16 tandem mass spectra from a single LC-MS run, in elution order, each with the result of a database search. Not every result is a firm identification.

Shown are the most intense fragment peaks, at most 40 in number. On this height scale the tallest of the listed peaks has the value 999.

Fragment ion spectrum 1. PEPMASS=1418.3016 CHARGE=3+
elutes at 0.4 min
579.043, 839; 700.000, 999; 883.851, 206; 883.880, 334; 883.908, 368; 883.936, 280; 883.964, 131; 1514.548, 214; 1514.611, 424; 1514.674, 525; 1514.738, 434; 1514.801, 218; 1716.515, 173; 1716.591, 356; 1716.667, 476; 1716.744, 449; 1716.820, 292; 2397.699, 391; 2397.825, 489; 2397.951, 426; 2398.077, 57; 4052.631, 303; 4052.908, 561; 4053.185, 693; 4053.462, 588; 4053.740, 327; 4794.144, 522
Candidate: not identified

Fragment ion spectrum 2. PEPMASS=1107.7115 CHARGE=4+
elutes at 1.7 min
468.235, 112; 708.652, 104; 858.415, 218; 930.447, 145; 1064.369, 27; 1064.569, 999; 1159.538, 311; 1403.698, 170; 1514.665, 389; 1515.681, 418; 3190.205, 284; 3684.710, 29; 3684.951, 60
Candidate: not identified

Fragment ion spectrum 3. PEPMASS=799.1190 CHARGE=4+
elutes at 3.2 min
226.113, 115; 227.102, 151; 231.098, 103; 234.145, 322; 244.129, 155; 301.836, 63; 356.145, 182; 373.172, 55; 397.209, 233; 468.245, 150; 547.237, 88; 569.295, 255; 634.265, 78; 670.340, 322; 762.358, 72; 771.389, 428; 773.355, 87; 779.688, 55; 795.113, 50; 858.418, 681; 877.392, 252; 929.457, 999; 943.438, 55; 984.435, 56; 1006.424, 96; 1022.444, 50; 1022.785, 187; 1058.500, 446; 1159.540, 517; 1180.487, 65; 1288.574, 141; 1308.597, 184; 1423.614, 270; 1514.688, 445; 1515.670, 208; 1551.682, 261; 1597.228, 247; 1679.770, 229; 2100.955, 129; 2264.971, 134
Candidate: unidentified

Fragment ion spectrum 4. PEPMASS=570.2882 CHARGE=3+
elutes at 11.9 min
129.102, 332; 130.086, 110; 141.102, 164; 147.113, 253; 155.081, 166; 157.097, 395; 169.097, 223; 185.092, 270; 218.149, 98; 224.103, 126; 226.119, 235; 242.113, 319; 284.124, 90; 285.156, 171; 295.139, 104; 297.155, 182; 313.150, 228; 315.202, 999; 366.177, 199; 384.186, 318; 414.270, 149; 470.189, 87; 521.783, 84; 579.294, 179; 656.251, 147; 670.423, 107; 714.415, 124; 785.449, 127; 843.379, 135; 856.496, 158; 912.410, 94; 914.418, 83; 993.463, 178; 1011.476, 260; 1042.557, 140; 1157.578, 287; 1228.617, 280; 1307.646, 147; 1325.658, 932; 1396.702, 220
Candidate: no confident match

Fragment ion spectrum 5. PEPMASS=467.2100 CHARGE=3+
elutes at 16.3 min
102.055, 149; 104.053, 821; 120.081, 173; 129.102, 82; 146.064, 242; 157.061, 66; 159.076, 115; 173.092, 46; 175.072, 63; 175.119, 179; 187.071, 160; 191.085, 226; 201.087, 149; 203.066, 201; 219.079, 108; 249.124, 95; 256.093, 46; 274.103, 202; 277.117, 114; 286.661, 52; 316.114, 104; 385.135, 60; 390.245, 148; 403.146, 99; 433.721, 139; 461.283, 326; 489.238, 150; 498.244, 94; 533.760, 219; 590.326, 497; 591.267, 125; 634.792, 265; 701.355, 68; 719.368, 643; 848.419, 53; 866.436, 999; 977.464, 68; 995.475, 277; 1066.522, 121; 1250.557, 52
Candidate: unknown

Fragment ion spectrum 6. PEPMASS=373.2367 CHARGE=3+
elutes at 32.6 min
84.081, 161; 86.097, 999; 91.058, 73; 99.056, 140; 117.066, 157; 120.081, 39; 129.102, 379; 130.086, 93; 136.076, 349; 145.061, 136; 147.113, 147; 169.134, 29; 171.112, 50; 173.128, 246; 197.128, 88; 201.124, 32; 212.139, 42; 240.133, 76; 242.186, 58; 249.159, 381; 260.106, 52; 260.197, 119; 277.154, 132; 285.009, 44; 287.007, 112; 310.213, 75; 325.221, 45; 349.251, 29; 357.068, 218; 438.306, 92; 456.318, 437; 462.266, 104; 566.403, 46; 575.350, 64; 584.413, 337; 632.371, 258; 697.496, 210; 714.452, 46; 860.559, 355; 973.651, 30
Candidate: unassigned

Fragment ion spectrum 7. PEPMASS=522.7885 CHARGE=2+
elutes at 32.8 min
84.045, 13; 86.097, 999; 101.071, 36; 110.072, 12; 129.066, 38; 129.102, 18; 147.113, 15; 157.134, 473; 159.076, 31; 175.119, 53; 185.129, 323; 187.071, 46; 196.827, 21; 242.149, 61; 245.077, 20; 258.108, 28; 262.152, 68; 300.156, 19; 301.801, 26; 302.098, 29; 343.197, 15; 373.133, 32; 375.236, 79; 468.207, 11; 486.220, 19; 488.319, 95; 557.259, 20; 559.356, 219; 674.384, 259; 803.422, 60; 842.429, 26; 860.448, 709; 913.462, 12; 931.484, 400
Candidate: LAEGSAIVER
How sure: 55%
Also possible: LAGESAIVER - 10%
These differ by one swap of neighbours.
Peak assignments, assuming the first: 86.097 immonium L/I, 860.448 y8+, 157.134 a2+, 931.484 y9+, 185.129 b2+, 674.384 y6+, 175.119 y1+, 187.071 int EG, 159.076 int SA, 258.108 int AEG, 84.045 immonium E-H2O

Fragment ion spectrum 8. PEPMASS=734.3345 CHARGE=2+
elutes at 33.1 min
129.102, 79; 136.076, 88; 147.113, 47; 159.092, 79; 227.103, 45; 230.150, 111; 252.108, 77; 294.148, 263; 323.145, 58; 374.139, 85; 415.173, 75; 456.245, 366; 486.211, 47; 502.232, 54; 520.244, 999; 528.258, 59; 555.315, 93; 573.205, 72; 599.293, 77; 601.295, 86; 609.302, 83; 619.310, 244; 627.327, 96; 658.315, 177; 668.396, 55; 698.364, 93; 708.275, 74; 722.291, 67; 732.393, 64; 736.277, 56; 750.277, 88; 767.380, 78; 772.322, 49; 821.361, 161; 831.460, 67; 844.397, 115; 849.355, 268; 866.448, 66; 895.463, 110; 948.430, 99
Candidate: YGGDDLDLDTDLR
How sure: 25%
Peak assignments: 849.355 b8+, 619.310 y5+, 136.076 immonium Y, 601.295 y5-H2O+, 732.393 y6+, 736.277 b7+

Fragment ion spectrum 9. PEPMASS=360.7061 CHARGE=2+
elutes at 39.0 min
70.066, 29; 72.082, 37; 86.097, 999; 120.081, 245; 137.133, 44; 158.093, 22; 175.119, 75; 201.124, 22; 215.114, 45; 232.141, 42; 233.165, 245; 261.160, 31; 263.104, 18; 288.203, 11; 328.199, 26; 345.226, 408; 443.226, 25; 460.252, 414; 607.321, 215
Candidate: no peptide assigned

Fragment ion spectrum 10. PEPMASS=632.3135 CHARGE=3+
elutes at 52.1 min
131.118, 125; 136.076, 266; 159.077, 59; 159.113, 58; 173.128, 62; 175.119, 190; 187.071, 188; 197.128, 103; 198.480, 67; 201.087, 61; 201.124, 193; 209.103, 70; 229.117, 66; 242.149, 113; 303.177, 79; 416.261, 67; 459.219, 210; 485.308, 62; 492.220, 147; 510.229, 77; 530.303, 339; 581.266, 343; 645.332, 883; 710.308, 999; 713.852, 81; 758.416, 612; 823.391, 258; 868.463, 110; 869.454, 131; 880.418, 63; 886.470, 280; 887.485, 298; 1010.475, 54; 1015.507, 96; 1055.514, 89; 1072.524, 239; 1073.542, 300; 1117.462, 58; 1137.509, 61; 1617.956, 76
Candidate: no confident match

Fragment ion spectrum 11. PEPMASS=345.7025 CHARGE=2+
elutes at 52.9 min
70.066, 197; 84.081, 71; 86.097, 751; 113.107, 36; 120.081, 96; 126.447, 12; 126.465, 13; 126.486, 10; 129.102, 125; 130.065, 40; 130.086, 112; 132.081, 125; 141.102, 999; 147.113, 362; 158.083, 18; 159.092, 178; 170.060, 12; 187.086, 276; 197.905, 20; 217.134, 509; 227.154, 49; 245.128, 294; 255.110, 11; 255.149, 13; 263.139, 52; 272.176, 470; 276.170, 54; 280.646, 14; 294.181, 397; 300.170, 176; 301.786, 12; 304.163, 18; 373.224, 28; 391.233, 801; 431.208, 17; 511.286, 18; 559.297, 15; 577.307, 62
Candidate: no confident match

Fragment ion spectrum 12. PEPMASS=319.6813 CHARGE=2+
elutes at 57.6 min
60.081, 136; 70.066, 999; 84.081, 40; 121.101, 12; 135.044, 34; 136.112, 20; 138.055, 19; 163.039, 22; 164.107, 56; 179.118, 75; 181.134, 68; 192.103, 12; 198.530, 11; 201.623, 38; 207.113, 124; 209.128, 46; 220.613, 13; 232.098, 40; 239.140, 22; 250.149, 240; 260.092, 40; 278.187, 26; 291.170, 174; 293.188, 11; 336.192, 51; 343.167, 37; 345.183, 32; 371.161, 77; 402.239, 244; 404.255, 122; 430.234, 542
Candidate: unassigned

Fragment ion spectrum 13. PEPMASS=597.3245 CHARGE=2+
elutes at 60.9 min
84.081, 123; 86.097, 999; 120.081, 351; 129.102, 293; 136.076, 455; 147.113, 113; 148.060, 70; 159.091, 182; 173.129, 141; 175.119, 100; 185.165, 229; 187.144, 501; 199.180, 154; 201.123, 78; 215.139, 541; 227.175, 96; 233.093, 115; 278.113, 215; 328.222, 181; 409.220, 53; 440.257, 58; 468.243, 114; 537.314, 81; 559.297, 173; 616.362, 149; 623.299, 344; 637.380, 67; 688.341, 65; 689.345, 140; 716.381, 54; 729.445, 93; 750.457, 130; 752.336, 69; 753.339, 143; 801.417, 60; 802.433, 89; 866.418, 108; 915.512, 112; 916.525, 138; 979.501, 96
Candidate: YNWLLEQVK picked at isotope +1
How sure: 40%
Also possible: TILGHVDWPR - 5%
Different peptides fit this precursor.
Peak assignments, assuming the first: 86.097 immonium L/I, 136.076 immonium Y, 129.102 y1-H2O+, 278.113 b2+, 159.091 immonium W, 616.362 y5+, 84.081 immonium K-NH3, 147.113 y1+, 915.512 y7+, 729.445 y6+

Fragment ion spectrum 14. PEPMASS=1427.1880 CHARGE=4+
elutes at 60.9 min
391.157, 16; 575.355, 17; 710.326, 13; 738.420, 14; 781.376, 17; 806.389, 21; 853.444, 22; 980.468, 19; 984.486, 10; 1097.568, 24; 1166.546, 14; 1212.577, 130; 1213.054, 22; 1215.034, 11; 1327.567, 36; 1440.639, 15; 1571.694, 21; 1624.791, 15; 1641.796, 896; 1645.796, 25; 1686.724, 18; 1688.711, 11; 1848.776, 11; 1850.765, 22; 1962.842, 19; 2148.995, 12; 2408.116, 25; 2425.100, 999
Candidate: no peptide assigned

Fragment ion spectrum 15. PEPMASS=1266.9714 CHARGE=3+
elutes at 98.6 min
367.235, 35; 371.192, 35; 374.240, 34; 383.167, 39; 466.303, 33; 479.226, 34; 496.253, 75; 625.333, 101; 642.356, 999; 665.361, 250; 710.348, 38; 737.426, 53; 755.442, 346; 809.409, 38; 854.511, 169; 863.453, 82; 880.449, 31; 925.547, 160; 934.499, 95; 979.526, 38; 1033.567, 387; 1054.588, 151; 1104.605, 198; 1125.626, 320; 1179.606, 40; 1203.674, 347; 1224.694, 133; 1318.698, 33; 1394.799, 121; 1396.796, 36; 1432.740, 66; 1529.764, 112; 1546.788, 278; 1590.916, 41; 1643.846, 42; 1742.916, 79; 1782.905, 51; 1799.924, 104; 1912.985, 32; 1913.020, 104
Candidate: unknown

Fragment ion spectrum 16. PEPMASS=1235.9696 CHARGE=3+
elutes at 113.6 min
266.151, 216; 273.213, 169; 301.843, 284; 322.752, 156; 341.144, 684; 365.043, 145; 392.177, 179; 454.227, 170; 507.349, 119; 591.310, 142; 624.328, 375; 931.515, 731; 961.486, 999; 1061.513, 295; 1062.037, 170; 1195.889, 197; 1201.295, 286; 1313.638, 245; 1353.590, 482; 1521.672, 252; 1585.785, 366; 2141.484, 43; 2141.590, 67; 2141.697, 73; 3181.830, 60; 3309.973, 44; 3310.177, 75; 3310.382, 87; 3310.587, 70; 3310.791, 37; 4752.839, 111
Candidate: unidentified

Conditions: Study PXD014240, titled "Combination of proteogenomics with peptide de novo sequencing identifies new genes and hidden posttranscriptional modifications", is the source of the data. In terms of species, the sample is from Sordaria macrospora. Sample details: strain: R19027 (wild type); genotype: wild type; genome: PRJNA391581; material: mycelium; time: 7 days; medium: BMM liquid medium; method: trypsin digestion, pH 8. The proteins underwent trypsin digestion.